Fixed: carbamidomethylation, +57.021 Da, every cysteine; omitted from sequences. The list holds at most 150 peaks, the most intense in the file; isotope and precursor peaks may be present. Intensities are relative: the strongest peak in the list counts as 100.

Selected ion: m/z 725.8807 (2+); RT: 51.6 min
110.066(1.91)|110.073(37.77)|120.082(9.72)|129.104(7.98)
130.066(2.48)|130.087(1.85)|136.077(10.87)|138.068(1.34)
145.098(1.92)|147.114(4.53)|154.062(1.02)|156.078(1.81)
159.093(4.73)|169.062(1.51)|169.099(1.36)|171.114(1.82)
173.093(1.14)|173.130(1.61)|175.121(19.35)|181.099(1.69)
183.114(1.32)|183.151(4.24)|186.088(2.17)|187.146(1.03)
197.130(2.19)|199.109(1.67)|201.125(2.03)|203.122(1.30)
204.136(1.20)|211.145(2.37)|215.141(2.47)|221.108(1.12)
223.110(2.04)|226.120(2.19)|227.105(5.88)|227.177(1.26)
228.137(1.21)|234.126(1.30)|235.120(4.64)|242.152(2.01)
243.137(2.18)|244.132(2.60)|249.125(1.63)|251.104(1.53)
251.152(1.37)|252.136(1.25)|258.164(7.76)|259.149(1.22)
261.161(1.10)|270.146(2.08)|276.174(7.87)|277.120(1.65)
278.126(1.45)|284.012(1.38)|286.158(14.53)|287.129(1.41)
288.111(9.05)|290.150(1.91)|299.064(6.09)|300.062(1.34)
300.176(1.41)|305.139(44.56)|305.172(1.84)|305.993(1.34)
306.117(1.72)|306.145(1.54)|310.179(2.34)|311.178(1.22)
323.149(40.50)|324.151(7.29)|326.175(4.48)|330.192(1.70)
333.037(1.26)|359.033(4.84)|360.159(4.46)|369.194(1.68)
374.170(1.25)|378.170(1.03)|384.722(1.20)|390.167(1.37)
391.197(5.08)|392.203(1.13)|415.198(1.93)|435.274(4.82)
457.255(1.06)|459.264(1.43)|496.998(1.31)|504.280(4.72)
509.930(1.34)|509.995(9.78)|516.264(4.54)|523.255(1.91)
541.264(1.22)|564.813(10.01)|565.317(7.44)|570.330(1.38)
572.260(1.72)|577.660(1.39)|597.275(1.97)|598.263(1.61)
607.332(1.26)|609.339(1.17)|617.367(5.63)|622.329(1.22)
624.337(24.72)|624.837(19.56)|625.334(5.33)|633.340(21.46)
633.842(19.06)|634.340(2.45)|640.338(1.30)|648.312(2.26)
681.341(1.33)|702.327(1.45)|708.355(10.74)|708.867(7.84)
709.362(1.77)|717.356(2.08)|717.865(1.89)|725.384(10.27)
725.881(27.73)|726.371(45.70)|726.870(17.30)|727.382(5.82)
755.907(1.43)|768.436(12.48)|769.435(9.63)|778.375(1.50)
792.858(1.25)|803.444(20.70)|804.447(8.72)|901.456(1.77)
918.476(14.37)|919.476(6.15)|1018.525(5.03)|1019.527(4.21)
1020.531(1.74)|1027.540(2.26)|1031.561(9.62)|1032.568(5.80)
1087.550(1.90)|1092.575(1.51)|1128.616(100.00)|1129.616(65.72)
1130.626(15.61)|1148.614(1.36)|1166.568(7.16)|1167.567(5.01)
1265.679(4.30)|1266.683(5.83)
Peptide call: GQHPLDWLLTDR
Reliability: 99%
Error: +7.2 ppm
Matched intensity: 62%
From protein: BMP/retinoic acid-inducible neural-specific protein 2 (BRINP2, Q9C0B6)
Residues: 51-62
Organism: Homo sapiens
Matched peaks: 110.07 (imm H) | 159.09 (imm W) | 169.06 (b2-NH3+) | 175.12 (y1+) | 183.15 (internal-PL-CO) | 186.09 (b2+) | 187.15 (internal-LT-CO) | 197.13 (internal-LT-H2O) | 211.15 (internal-PL) | 215.14 (internal-LT) | 227.18 (internal-LL) | 235.12 (internal-HP) | 290.15 (y2+) | 305.14 (b3-H2O+) | 323.15 (b3+) | 324.15 (b3+ M+1) | 326.18 (internal-PLD) | 374.17 (y3-NH3+) | 391.20 (y3+) | 392.20 (y3+ M+1) | 415.20 (internal-LDW) | 504.28 (y4+) | 516.26 (b5-NH3+) | 564.81 (y9++) | 565.32 (y9++ M+1) | 617.37 (y5+) | 624.34 (y10-H2O++) | 624.84 (y10-H2O++ M+1) | 625.33 (y10-H2O++ M+2) | 633.34 (y10++) | 633.84 (y10++ M+1) | 634.34 (y10++ M+2) | 648.31 (b6+) | 725.88 (precursor++) | 803.44 (y6+) | 804.45 (y6+ M+1) | 901.46 (y7-NH3+) | 918.48 (y7+) | 919.48 (y7+ M+1) | 1031.56 (y8+) | 1032.57 (y8+ M+1) | 1128.62 (y9+) | 1129.62 (y9+ M+1) | 1130.63 (y9+ M+2) | 1265.68 (y10+) | 1266.68 (y10+ M+1)

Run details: The sample comes from Homo sapiens. Peptide fragmentation: HCD.